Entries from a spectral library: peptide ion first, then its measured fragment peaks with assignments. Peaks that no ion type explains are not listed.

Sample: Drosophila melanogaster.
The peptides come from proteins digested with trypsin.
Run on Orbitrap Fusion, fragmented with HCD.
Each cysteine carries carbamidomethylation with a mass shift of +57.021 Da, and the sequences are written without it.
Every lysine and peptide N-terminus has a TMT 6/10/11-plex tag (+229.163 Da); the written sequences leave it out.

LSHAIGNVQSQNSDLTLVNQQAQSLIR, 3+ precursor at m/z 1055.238
175.119/0.40 <y1>
214.118/0.18 <int NV>
216.097/0.14 <int QS>
230.170/0.33 <cleaved tag>
243.108/0.15 <int QN>
284.177/0.25 <b3^2>
319.695/0.57 <b4^2>
376.236/0.25 <b5^2>
404.747/0.31 <b6^2>
430.286/0.42 <b2>
461.769/1.00 <b7^2>
488.317/0.21 <y4>
511.303/0.46 <b8^2>
567.345/0.69 <b3>
575.332/0.20 <b9^2>
616.379/0.14 <y5>
638.383/0.93 <b4>
687.415/0.18 <y6>
751.463/0.62 <b5>
815.474/0.22 <y7>
840.926/0.22 <b14^2>
922.528/0.73 <b7>
939.486/0.15 <b16-NH3^2>
943.533/0.21 <y8>
1021.597/0.29 <b8>
1040.539/0.15 <y9-NH3>
1057.575/0.76 <y9>
1149.659/0.42 <b9>
1156.641/0.47 <y10>
1269.728/0.39 <y11>
1370.771/0.36 <y12>
1483.853/0.16 <y13>
1484.856/0.17 <y13 M+1>
Probability correct: 99%

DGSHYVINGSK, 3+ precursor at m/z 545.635
110.071/0.47 <immonium H>
136.075/1.00 <immonium Y>
230.169/0.25 <cleaved tag>
235.143/0.05 <int YV-CO>
263.138/0.02 <int YV>
304.652/0.09 <b4-H2O^2>
313.658/0.82 <b4^2>
345.196/0.02 <b1>
376.275/0.13 <y1>
395.189/0.28 <b5^2>
402.218/0.05 <b2>
444.724/0.06 <b6^2>
461.255/0.08 <a3>
463.307/0.08 <y2>
471.240/0.05 <b3-H2O>
489.250/0.49 <b3>
520.329/0.27 <y3>
598.314/0.20 <a4>
608.298/0.04 <b4-H2O>
617.344/0.09 <y9^2>
626.309/0.82 <b4>
634.371/0.40 <y4>
730.426/0.04 <y5-NH3>
747.455/0.24 <y5>
761.377/0.04 <a5>
789.372/0.10 <b5>
846.523/0.06 <y6>
Probability correct: 99%

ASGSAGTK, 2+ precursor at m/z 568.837
230.170/1.00 <cleaved tag>
273.212/0.22 <a1>
301.207/0.22 <b1>
360.244/0.10 <a2>
376.276/0.42 <y1>
388.240/0.13 <b2>
445.259/0.10 <b3>
477.321/0.09 <y2>
532.293/0.14 <b4>
534.345/0.18 <y3>
559.831/0.11 <p-H2O^2>
603.329/0.17 <b5>
605.382/0.17 <y4>
660.352/0.17 <b6>
692.414/0.10 <y5>
749.434/0.19 <y6>
761.399/0.15 <b7>
836.466/0.30 <y7>
Probability correct: 99%

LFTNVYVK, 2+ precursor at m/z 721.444
120.081/0.06 <immonium F>
136.075/0.07 <immonium Y>
216.097/0.04 <int TN>
230.170/1.00 <cleaved tag>
315.166/0.04 <int TNV>
315.259/0.28 <a1>
343.254/0.39 <b1>
363.166/0.04 <int FTN>
376.275/0.32 <y1>
462.326/0.05 <a2>
475.343/0.15 <y2>
490.322/0.19 <b2>
591.370/0.08 <b3>
638.406/0.27 <y3>
677.417/0.04 <a4>
705.413/0.23 <b4>
737.474/0.07 <y4>
776.484/0.05 <a5>
804.480/0.19 <b5>
851.518/0.05 <y5>
952.565/0.08 <y6>
967.543/0.05 <b6>
1099.635/0.04 <y7>
Probability correct: 99%

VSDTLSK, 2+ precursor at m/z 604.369
230.169/1.00 <cleaved tag>
301.243/0.28 <a1>
304.113/0.03 <int SDT>
329.238/0.25 <b1>
376.275/0.19 <y1>
416.270/0.08 <b2>
445.296/0.03 <y2-H2O>
463.307/0.29 <y2>
531.297/0.47 <b3>
576.391/0.10 <y3>
595.361/0.08 <p-H2O^2>
632.344/0.22 <b4>
677.438/0.37 <y4>
717.432/0.07 <a5>
727.416/0.05 <b5-H2O>
745.429/0.18 <b5>
792.464/0.09 <y5>
804.469/0.03 <a6>
814.449/0.03 <b6-H2O>
832.461/0.09 <b6>
861.485/0.03 <y6-H2O>
879.496/0.29 <y6>
Probability correct: 99%